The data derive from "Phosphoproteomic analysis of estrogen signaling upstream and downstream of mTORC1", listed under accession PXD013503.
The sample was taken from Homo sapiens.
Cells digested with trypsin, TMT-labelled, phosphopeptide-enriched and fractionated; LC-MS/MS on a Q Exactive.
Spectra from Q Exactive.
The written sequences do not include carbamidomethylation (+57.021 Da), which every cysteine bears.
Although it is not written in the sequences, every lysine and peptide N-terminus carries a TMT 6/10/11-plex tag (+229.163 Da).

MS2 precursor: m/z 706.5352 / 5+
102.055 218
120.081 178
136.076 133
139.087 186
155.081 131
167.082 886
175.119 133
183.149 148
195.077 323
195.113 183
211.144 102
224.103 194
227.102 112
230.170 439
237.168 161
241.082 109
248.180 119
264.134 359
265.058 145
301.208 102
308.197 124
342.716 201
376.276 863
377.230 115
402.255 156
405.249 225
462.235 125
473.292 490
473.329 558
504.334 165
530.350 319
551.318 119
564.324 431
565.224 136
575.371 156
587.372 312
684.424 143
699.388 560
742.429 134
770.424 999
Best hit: no peptide assigned